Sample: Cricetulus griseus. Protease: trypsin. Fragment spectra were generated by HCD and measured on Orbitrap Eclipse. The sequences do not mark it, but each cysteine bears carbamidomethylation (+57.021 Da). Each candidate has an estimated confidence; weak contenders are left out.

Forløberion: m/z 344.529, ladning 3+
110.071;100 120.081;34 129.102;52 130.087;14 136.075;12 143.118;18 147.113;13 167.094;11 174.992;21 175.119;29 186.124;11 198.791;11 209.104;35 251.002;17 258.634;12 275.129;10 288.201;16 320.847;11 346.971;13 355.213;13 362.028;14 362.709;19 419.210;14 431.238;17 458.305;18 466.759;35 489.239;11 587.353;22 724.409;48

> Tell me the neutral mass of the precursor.
1030.565 Da. Working: subtract the proton mass 1.00728 from the m/z, then multiply by 3.

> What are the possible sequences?
VAHHEGLIR
Confidence in the match: 99%
Alternative assignments: n/a

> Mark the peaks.
110.071,H immonium
724.409,y6
209.104,int. AH
466.759,y8²⁺
175.119,y1
587.353,y5
362.709,y6²⁺
458.305,y4
143.118,a2
431.238,y7²⁺
288.201,y2

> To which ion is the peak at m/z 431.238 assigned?
The ion at m/z 431.238 is y7²⁺, corresponding to the last 7 residues (HHEGLIR), charge 2+.